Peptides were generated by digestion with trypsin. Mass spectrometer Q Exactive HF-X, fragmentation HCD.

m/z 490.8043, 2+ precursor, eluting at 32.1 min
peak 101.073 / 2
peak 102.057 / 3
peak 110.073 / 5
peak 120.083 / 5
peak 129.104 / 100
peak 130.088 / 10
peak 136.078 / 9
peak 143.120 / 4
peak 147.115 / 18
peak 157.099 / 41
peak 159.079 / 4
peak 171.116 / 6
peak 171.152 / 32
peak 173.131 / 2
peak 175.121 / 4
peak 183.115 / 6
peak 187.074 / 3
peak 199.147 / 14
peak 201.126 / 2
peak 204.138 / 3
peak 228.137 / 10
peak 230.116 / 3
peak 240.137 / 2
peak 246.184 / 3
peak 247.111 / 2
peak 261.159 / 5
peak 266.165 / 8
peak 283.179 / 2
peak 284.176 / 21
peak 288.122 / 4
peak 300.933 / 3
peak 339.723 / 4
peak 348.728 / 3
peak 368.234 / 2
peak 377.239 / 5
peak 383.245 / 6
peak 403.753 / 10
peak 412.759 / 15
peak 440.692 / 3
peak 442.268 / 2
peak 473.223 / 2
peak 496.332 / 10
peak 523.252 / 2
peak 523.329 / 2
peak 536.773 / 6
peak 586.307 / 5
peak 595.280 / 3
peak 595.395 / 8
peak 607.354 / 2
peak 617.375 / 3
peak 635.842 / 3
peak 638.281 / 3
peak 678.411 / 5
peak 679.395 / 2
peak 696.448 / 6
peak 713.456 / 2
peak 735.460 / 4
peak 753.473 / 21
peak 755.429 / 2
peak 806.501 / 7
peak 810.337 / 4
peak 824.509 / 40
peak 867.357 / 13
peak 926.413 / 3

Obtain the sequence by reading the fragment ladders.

Precursor m/z 490.8043 at 2+ works out to 979.594 Da neutral mass.

Stepping through the y ions from the C-terminus, beginning from water plus a proton (19.018):
y1 147.115: +128.097 = K
y2 284.176: +137.061 = H
y3 383.245: +99.069 = V
y4 496.332: +113.087 = L/I
y5 595.395: +99.063 = V
y6 696.448: +101.053 = T
y7 753.473: +57.025 = G
y8 824.509: +71.036 = A
The whole peptide (MH+) lies 156.09 above the last y ion, matching a gap consistent with R, or G + V

b series, read from the N-terminus, beginning at a proton (1.007):
b ion 157.099: +156.092 = a gap consistent with R, or G + V
b ion 228.137: +71.038 = A

Partial sequence: (156.092 Da)AGTVLVHK. Leu and Ile weigh the same, so both are written L.

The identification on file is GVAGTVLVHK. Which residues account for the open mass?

Gap 156.092 -> GV (156.090)
The whole peptide comes to 979.581 Da, against 979.594 measured.

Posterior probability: 99%
Marked peaks: 129.104 [a2]; 157.099 [b2]; 824.509 [y8]; 284.176 [y2]; 753.473 [y7]; 147.115 [y1]; 412.759 [y8++]; 130.088 [y1-NH3]; 403.753 [y8-H2O++]; 496.332 [y4]; 228.137 [b3]; 266.165 [y2-H2O]; 595.395 [y5]; 806.501 [y8-H2O]; 383.245 [y3]; 171.116 [internal-VA]; 183.115 [internal-TV-H2O]; 696.448 [y6]; 377.239 [y7++]; 110.073 [H immonium]; 159.079 [internal-GT]; 339.723 [y6-H2O++]; 143.120 [internal-VA-CO]; 735.460 [y7-H2O]; 230.116 [internal-AGT]; 348.728 [y6++]; 201.126 [internal-TV]; 173.131 [internal-TV-CO]; 368.234 [y7-H2O++]